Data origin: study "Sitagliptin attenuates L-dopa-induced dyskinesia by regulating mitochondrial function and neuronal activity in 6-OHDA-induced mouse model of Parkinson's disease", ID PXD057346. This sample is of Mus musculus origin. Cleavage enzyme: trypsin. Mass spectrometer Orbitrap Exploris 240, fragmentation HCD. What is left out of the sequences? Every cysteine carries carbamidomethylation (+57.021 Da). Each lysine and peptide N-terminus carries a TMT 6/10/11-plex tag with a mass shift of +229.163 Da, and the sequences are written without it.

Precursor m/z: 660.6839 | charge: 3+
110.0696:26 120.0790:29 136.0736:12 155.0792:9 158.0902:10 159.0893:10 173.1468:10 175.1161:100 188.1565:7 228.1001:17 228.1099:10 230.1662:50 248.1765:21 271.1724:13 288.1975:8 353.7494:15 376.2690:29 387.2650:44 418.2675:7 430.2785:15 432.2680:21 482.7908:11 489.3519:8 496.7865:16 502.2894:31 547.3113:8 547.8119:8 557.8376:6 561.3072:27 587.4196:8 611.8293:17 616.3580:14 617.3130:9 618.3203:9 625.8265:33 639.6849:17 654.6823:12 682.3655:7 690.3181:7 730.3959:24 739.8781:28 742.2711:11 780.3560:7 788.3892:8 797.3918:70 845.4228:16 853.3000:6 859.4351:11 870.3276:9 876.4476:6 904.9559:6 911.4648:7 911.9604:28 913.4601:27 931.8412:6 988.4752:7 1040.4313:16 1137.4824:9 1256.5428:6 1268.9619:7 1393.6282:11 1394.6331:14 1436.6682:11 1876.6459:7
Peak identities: 175.12: y1, 797.39: b9++, 230.17: whole tag, 387.27: y3, 625.83: b6++, 502.29: y4, 120.08: immonium F, 739.88: b8++, 561.31: b5++, 730.40: y6, 432.27: b3++, 496.79: b4++, 1394.63: y11 iso1, 271.17: y2-NH3, 654.68: precursor-H2O+++, 859.44: y7, 1393.63: y11, 158.09: y1-NH3, 617.31: y5, 288.20: y2, 788.39: b9-H2O++, 587.42: b1, 988.48: y8, 682.37: b7++
Assignment: KFEEEELDDVLR, very strong
PTMs: only the fixed ones; Chemical formula: C82[13C]8H144N18[15N]2O29; Calculated mass: 1979.0617 Da; Error: -16.1 ppm; Intensity explained: 55%; Bond coverage: 10 of 11; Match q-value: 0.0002; Protein: Probable JmjC domain-containing histone demethylation protein 2C (Jmjd1c, Q69ZK6); Residues: 2176-2187; Organism: Mus musculus; Neutral mass: 1979.030 Da; Order not fixed by the main ion series: F2-E3